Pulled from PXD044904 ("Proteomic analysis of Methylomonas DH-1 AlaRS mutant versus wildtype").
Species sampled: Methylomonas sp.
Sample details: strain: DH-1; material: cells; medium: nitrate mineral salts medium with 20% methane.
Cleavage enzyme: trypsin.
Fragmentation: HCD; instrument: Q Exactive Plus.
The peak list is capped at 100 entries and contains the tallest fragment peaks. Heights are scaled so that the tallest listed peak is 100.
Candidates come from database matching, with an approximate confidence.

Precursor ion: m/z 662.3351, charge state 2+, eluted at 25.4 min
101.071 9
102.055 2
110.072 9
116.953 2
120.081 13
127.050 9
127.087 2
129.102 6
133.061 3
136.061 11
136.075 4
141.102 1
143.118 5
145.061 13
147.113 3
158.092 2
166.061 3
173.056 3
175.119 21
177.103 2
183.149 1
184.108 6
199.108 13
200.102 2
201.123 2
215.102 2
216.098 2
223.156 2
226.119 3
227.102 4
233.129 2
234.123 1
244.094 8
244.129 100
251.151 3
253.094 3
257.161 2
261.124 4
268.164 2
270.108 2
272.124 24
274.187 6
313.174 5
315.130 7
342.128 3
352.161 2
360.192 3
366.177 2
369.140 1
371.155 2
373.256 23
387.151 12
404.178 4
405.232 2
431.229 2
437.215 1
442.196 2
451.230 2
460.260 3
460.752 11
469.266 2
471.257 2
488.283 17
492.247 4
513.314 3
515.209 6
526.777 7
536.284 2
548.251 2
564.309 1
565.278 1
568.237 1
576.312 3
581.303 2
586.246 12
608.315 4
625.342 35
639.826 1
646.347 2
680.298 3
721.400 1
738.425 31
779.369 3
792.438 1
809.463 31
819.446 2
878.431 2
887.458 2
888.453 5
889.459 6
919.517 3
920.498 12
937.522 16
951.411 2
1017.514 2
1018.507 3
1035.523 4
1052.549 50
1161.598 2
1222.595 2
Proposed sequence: (+57.02)-DVDQALHDVVR (prob. 0.85)
Calculated mass: 1322.6579 Da; Explained intensity: 76%; Cleavages seen: 10 of 10; Stretches of unproven order: none
Interpreted peaks:
  101.071 imm. Q
  110.072 imm. H
  145.061 a1
  158.092 y1-NH3
  173.056 b1
  175.119 y1
  200.102 internal-QA
  215.102 internal-VD
  216.098 internal-DQ-CO
  223.156 internal-LH-CO
  244.094 internal-DQ
  244.129 a2
  251.151 internal-LH
  253.094 internal-HD
  257.161 y2-NH3
  272.124 b2
  274.187 y2
  313.174 y5²⁺
  315.130 internal-DQA
  352.161 internal-HDV
  366.177 internal-LHD
  369.140 b3-H2O
  373.256 y3
  387.151 b3
  405.232 y7²⁺
  437.215 internal-ALHD
  451.230 internal-HDVV
  460.260 y8-H2O²⁺
  460.752 y8-NH3²⁺
  469.266 y8²⁺
  471.257 y4-NH3
  488.283 y4
  515.209 b4
  526.777 y9²⁺
  568.237 b5-H2O
  576.312 y10²⁺
  586.246 b5
  608.315 y5-NH3
  625.342 y5
  721.400 y6-NH3
  738.425 y6
  792.438 y7-NH3
  809.463 y7
  919.517 y8-H2O
  920.498 y8-NH3
  937.522 y8
  951.411 b8
  1035.523 y9-NH3
  1052.549 y9